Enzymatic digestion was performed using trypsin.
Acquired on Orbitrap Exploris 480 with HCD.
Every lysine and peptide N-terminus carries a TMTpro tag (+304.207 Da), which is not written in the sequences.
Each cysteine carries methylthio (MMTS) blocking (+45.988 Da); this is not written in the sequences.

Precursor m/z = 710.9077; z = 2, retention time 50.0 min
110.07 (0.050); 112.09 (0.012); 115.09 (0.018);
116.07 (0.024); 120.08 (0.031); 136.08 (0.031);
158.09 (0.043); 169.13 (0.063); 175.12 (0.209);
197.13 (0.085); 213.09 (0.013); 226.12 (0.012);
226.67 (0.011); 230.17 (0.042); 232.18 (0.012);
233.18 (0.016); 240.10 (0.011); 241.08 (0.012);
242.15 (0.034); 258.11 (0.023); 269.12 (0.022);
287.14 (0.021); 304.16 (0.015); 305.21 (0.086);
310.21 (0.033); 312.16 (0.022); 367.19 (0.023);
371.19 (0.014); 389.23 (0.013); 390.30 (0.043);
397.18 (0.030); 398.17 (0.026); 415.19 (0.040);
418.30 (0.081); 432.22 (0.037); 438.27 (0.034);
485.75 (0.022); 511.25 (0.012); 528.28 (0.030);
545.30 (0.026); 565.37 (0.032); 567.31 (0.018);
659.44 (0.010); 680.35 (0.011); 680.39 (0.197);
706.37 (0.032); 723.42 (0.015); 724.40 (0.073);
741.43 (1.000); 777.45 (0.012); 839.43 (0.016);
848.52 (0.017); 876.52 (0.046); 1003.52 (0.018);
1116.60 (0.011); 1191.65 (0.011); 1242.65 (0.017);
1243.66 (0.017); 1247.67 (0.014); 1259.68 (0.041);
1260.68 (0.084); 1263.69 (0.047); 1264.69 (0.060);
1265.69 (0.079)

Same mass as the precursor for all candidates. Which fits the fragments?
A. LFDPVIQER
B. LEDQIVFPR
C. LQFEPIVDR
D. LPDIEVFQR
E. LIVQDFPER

A

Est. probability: 99%
Annotated peaks: 112.09 is imm(R-NH3), 120.08 is imm(F), 158.09 is y1-NH3, 169.13 is internal PV-CO, 175.12 is y1, 197.13 is internal PV, 213.09 is internal DP, 240.10 is internal QE-H2O, 242.15 is internal IQ, 258.11 is internal QE, 287.14 is y2-NH3, 304.16 is y2, 305.21 is tag ion, 310.21 is internal PVI, 312.16 is internal DPV, 371.19 is internal IQE, 390.30 is a1, 415.19 is y3-NH3, 418.30 is b1, 432.22 is y3, 438.27 is internal PVIQ, 528.28 is y4-NH3, 545.30 is y4, 565.37 is b2, 567.31 is internal PVIQE, 680.39 is b3, 723.42 is y6-H2O, 724.40 is y6-NH3, 741.43 is y6, 777.45 is b4, 839.43 is y7-NH3, 848.52 is a5, 876.52 is b5, 1003.52 is y8